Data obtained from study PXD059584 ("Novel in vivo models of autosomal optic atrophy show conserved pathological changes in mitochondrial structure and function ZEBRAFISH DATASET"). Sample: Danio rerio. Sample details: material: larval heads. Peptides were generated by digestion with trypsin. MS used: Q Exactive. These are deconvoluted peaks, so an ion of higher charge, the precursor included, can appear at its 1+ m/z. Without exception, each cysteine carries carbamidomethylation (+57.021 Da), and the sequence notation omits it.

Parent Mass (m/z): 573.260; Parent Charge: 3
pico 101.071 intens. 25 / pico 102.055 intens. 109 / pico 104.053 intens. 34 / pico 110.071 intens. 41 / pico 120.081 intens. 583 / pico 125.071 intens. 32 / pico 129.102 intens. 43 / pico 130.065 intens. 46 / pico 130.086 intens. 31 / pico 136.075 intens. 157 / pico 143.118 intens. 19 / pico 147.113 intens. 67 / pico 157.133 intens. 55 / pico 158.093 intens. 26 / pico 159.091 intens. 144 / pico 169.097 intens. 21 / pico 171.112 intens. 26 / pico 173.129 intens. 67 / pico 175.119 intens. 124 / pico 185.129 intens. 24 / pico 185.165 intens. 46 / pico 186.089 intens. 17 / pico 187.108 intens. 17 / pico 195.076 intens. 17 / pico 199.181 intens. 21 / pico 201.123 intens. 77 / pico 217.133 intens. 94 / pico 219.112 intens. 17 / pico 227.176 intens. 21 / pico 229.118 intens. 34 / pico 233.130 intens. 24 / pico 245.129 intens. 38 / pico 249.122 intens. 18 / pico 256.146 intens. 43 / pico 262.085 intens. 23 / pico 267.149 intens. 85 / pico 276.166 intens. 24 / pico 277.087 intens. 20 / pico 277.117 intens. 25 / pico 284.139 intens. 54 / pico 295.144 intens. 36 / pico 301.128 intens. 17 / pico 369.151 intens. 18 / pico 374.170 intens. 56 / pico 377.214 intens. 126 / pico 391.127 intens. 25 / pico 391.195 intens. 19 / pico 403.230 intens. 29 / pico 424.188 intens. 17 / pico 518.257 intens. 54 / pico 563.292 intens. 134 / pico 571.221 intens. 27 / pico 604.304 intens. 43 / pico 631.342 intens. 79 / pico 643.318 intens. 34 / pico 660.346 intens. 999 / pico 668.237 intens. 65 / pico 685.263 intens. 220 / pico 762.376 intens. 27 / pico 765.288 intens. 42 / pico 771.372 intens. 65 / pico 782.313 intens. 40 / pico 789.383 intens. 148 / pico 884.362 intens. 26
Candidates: {"FFEM[Oxidation]NPFEPWTTR": "very strong, 99%"}
Calculated monoisotopic mass: 1716.7606 Da | Matched intensity: 73% | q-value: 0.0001 | From protein: NADH dehydrogenase [ubiquinone] 1 alpha subcomplex subunit 9, mitochondrial (ndufa9a, A8E515) | Taxon: Danio rerio | Neutral mass: 1716.758 Da | Order not shown by the fragments: none
Fragment ions: 102.055 [imm(E)], 104.053 [imm(M)], 120.081 [imm(F)], 158.093 [y_1-NH3], 159.091 [imm(W)], 175.119 [y_1], 217.133 [internal PF-CO], 245.129 [internal PF], 249.122 [internal FE-CO], 256.146 [internal PW-CO], 262.085 [internal M[Oxidation]N], 267.149 [a_2], 276.166 [y_2], 277.087 [internal EM[Oxidation]], 277.117 [internal FE], 284.139 [internal PW], 295.144 [b_2], 374.170 [internal PFE], 377.214 [y_3], 391.127 [internal EM[Oxidation]N], 424.188 [b_3], 563.292 [y_4], 571.221 [b_4], 643.318 [y_5-NH3], 660.346 [y_5], 668.237 [b_5-NH3], 685.263 [b_5], 765.288 [b_6-NH3], 771.372 [y_6-H2O], 782.313 [b_6], 789.383 [y_6]